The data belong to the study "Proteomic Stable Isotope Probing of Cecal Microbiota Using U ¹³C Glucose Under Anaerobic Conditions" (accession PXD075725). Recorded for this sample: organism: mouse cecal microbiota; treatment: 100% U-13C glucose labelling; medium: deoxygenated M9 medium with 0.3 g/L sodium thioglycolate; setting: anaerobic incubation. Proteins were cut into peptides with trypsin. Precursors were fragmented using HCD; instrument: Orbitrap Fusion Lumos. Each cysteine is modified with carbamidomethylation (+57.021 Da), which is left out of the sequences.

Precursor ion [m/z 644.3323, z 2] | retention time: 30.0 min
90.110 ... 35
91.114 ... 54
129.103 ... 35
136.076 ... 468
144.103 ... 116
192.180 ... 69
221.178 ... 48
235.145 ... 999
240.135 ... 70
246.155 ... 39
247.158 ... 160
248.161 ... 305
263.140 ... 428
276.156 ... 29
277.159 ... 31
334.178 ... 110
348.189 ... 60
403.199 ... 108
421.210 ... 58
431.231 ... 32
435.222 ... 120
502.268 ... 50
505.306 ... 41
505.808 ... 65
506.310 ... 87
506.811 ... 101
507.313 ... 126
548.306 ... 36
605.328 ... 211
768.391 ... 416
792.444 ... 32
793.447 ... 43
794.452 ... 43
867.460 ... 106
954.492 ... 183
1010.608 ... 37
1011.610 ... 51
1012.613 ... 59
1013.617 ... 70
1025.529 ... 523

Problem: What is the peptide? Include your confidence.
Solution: YVASVYGLSGSGK
Chance of being right: 99%

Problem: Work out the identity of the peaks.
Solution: 129.103: y1-H2O, 136.076: imm. Y, 235.145: a2, 263.140: b2, 334.178: b3, 348.189: y4, 403.199: b4-H2O, 421.210: b4, 435.222: y5, 502.268: b5-H2O, 548.306: y6, 605.328: y7, 768.391: y8, 867.460: y9, 954.492: y10, 1025.529: y11

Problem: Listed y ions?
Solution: y4, y5, y6, y7, y8, y9, y10 and y11.

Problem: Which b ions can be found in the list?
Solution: b2, b3 and b4.